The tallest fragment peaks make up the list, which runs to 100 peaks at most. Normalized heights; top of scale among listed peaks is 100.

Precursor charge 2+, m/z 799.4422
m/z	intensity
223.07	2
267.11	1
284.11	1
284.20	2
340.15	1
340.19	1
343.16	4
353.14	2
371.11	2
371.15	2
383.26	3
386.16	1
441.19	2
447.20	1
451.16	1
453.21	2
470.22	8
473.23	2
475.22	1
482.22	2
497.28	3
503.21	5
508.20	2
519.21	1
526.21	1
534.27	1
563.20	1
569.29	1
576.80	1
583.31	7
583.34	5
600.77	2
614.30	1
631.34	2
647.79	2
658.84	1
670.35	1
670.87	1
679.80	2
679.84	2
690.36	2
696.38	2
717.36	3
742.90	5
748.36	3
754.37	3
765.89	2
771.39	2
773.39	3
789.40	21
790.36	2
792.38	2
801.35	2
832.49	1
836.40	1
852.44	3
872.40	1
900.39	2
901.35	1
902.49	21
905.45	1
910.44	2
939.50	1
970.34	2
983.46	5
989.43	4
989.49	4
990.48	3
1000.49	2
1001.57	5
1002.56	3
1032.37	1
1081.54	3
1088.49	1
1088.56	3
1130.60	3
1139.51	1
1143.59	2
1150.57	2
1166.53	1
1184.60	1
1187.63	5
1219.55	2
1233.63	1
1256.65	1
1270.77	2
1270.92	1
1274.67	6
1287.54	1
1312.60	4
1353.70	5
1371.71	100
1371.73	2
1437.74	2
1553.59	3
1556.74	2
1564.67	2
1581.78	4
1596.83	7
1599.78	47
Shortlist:
1. LLPSGEVLTQQEGVK (0.99)
Calculated monoisotopic mass: 1596.8723 Da; Explained intensity: 45%; Backbone bonds with an ion: 8 of 14; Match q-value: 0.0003; Organism: Mus musculus; Observed mass: 1596.870 Da; Residues whose order the peaks leave open: T9-K15
Marked peaks:
ion	m/z
y_7	789.40
y_8	902.49
y_9	1001.57
y_10	1130.60
y_11	1187.63
y_12	1274.67
y_13	1371.71
y_14^2+	742.90
b_7	696.38
y_6-18	670.35
y_7-18	771.39
y_12-18	1256.65
y_13-18	1353.70
int. PSGE	371.15
int. PSGEVL	583.31

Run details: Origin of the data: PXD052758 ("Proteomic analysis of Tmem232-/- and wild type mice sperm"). Sample origin: Mus musculus. Recorded for this sample: material: sperm from caudal epididymis; time: 8 weeks old; multiplexed genotypes: Tmem232 knockout and wild type. The digesting enzyme was trypsin. Instrument: timsTOF Pro. The peak lists were processed by MaxQuant, which moves fragments of known charge to their 1+ m/z.